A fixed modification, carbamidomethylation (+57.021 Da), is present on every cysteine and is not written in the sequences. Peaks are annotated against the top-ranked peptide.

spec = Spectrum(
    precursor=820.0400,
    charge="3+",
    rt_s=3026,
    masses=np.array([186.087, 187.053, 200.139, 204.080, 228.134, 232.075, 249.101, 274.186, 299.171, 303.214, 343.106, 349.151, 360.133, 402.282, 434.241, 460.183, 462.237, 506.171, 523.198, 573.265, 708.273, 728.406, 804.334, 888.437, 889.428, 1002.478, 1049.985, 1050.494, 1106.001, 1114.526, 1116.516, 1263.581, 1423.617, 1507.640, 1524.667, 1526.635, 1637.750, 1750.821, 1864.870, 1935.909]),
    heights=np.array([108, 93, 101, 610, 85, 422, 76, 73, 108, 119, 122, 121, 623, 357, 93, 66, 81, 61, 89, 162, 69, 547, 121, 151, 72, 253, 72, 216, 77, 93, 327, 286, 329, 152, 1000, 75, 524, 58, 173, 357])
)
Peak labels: 303.21 [y2 +RK]; 402.28 [y3 +V]; 728.41 [y6 +PND]; 888.44 [y7 +C]; 1002.48 [y8 +N]; 1116.52 [y9 +N]; 1263.58 [y10 +F]; 1423.62 [y11 +C]; 1524.67 [y12 +T]; 1637.75 [y13 +I]; 1750.82 [y14 +I]; 1864.87 [y15 +N]; 1935.91 [y16 +A]; 1049.99 [y17(2+) +Y]; 232.08 [b2 +CA]; 360.13 [b3 +Q]; 523.20 [b4 +Y]; 708.27 [b6 +AN]; 1507.64 [y12-NH3]; 343.11 [b3-NH3]; 506.17 [b4-NH3]; 804.33 [b7-NH3]; 204.08 [a2]; 186.09 [int(AN)]; 200.14 [int(NI-CO)]; 228.13 [int(NI)]; 299.17 [int(ANI)]; 349.15 [int(YAN)]; 462.24 [int(YANI)]
Possible peptides:
* CAQYANIITCFNNCPNDVRK (prob. 0.99)
Mods: only the fixed ones | Error: -0.2 ppm | Explained intensity: 87% | Backbone bonds with an ion: 15 of 19 | Protein match: GPI anchored serine-threonine rich protein (SMACR_06295, A0A8S8ZWL4) | Order taken from the database: C1-A2, P15-D17, R19-K20

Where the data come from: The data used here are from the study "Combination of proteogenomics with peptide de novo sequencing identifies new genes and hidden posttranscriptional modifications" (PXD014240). Taxonomy: Sordaria macrospora. Enzyme: trypsin.